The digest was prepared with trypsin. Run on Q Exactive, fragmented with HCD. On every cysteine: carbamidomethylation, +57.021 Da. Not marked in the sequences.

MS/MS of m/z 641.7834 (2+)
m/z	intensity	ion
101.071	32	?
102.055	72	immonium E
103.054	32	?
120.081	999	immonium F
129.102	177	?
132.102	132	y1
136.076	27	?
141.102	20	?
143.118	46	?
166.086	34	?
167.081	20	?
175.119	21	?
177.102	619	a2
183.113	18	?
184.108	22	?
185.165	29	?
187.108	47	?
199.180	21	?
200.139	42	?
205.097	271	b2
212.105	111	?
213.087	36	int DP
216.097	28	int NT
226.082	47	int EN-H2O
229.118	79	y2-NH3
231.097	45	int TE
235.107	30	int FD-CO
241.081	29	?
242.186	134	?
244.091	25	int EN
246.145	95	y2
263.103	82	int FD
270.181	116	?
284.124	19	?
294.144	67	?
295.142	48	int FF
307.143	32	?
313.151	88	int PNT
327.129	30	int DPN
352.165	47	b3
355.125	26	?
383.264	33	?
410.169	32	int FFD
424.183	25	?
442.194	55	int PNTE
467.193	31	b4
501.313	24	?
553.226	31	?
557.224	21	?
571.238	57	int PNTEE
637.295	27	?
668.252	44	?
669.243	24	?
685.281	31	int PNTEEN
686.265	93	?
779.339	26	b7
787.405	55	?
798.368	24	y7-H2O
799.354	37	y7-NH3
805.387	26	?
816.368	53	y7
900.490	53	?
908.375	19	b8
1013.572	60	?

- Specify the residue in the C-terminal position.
  L/I (leucine or isoleucine).

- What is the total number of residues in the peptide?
  11 residues long.

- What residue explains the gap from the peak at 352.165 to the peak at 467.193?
  gap=115.028; residue=aspartate (D); residue mass=115.027

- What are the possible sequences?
  GFFDPNTEENL
ID confidence: near certain

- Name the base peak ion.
  The ion observed at m/z 120.081 is immonium F. It represents the immonium ion of phenylalanine.

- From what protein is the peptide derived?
  Desmoplakin (DSP, P15924), residues 2414 to 2424 (shared; other genes: 1).

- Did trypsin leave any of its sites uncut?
  None.

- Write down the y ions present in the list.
  y1, y2 and y7.